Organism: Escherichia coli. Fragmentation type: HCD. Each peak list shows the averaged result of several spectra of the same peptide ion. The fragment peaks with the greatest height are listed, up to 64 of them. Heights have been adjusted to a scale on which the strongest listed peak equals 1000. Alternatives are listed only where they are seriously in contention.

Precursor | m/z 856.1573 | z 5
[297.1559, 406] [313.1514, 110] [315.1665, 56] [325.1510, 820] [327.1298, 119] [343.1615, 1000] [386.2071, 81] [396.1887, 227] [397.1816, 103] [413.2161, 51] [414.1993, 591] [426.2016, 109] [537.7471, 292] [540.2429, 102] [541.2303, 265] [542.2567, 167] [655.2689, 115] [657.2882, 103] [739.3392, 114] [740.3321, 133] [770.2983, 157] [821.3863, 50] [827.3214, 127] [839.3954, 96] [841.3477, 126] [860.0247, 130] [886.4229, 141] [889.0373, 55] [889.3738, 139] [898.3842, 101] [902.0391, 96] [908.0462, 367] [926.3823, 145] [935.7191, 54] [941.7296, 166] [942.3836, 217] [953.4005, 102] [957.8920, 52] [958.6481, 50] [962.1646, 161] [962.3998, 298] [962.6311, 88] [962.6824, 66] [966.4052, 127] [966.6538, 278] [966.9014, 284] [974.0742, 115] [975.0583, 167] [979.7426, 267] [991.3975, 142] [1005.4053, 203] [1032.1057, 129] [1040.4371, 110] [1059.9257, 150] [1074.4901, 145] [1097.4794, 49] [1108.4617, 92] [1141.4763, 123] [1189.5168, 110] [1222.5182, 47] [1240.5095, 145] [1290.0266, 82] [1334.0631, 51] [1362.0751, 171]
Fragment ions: 413.22 -> y3+ | 542.26 -> y4+ | 657.29 -> y5+ | 886.42 -> y7+ | 1074.49 -> y9+ | 537.75 -> y9++ | 1189.52 -> y10+ | 397.18 -> y10+++ | 991.40 -> y18++ | 1059.93 -> y19++ | 860.02 -> y24+++ | 889.04 -> y25+++ | 908.05 -> y26+++ | 941.73 -> y27+++ | 1032.11 -> y30+++ | 1108.46 -> y32+++ | 343.16 -> b3+ | 414.20 -> b4+ | 740.33 -> b7+ | 839.40 -> b8+ | 1240.51 -> b12+ | 325.15 -> b3-H2O+ | 396.19 -> b4-H2O+ | 821.39 -> b8-H2O+ | 1222.52 -> b12-H2O+ | 315.17 -> a3+ | 386.21 -> a4+ | 327.13 -> internal PNN(deam) | 426.20 -> internal PNN(deam)V | 541.23 -> internal PNN(deam)VD | 655.27 -> internal PNN(deam)VDN | 889.37 -> y25+++ 13C
Matches:
1. ENVAPNN(deam)VDNN(deam)GVN(deam)TGSGGTMLHSDGSSMNNDGMTKDEEHK, 30%
2. ENVAPN(deam)NVDNN(deam)GVN(deam)TGSGGTMLHSDGSSMNNDGMTKDEEHK, 25%
3. ENVAPNN(deam)VDN(deam)NGVN(deam)TGSGGTMLHSDGSSMNNDGMTKDEEHK, 5%
4. another sequence or form, 40%